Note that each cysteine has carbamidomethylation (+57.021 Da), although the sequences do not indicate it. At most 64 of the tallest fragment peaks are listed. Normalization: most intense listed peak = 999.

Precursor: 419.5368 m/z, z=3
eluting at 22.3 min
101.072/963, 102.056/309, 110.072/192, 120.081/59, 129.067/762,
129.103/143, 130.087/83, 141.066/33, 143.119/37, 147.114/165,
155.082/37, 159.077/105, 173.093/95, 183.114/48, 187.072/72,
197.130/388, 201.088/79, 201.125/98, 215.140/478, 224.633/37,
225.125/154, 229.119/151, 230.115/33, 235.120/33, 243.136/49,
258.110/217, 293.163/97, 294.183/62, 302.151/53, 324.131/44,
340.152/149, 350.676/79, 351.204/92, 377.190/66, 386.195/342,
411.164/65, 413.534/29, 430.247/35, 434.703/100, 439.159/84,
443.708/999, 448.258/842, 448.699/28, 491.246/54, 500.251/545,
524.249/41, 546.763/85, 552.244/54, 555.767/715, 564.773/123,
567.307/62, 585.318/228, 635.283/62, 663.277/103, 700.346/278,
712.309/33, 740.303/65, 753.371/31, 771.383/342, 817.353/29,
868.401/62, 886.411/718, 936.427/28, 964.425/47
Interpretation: GAELDADHPGFK
Estimated confidence: 99%
Runners-up: none
Elemental formula: C55H81N15O19
Theoretical neutral mass: 1255.5833 Da
Error: +4.2 ppm
Bond coverage: 10 of 11
Protein match: Phenylalanine-4-hydroxylase (PAH, P00439)
Residues: 139-150
Taxon: Homo sapiens
Marked peaks:
mz,ion
147.114,y1
294.183,y2
351.204,y3
448.258,y4
224.633,y4++
585.318,y5
293.163,y5++
700.346,y6
350.676,y6++
771.383,y7
386.195,y7++
886.411,y8
443.708,y8++
500.251,y9++
564.773,y10++
129.067,b2
258.110,b3
129.103,y1-H2O
130.087,y1-NH3
430.247,y4-H2O
753.371,y7-H2O
377.190,y7-H2O++
868.401,y8-H2O
434.703,y8-H2O++
491.246,y9-H2O++
555.767,y10-H2O++
101.072,a2
230.115,a3
413.534,precursor-H2O+++
155.082,int PG
159.077,int DA-CO
173.093,int AE-CO
187.072,int DA
201.088,int AE
201.125,int LD-CO
215.140,int EL-CO
225.125,int EL-H2O
229.119,int LD
235.120,int HP
243.136,int EL
302.151,int PGF
324.131,int ADH
439.159,int DADH
102.056,imm E
110.072,imm H
120.081,imm F

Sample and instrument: Sample from Homo sapiens. The sample: clinical group: histologically normal; time: adult; material: liver; extract: basic reversed-phase peptide fractionation; method: basic reversed-phase fractionation, LTQ Orbitrap Velos; fraction: 07. Fragmentation | HCD.